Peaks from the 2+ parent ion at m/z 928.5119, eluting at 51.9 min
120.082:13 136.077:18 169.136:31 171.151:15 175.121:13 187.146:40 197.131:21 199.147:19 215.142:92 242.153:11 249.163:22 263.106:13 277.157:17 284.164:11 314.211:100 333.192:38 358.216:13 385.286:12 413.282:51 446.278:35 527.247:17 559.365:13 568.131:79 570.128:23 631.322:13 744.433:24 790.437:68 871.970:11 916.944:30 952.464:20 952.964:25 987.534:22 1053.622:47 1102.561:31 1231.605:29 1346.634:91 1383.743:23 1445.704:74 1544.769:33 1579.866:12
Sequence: IYPVSNEPLVLHAEFK
ID confidence: 90%
Modified residues: none
Calculated monoisotopic mass: 1854.9880 Da
Error: +11.4 ppm
Backbone bonds with an ion: 5 of 15
Neutral mass: 1855.009 Da
Residues the ladder does not order: P3-V4, S5-E7, P8-L11, H12-K16
Peak labels:
120.082 13 immonium F
136.077 18 immonium Y
169.136 31 unknown
171.151 15 unknown
175.121 13 unknown
187.146 40 unknown
197.131 21 unknown
199.147 19 unknown
215.142 92 unknown
242.153 11 unknown
249.163 22 a2+
263.106 13 unknown
277.157 17 b2+
284.164 11 unknown
314.211 100 unknown
333.192 38 unknown
358.216 13 unknown
385.286 12 unknown
413.282 51 unknown
446.278 35 unknown
527.247 17 unknown
559.365 13 unknown
568.131 79 unknown
570.128 23 unknown
631.322 13 y5+
744.433 24 unknown
790.437 68 y14++
871.970 11 y15++
916.944 30 unknown
952.464 20 unknown
952.964 25 unknown
987.534 22 unknown
1053.622 47 y9+
1102.561 31 unknown
1231.605 29 unknown
1346.634 91 unknown
1383.743 23 y12+
1445.704 74 unknown
1544.769 33 unknown
1579.866 12 y14+
Another precursor seems to contribute: TLVVVDEDNENAILSAR, 2+, precursor 929.49. Ions: y1+ at 175.121; b2+ at 215.142; b3+ at 314.211; y3+ at 333.192; b4+ at 413.282; y4+ at 446.278; y5+ at 559.365; y9+ at 987.534; y10+ at 1102.561; y11+ at 1231.605; y12+ at 1346.634; y13+ at 1445.704; y14+ at 1544.769

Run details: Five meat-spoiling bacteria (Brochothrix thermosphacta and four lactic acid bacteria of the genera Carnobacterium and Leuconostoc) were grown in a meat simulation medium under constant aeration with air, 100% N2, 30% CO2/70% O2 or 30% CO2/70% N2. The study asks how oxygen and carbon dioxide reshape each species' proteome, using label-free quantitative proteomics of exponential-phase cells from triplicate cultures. Sample details: material: bacterial cells; medium: meat simulation medium; time: exponential growth phase. The proteins underwent trypsin digestion. The instrument in this experiment was Q Exactive HF-X; ions were fragmented by HCD.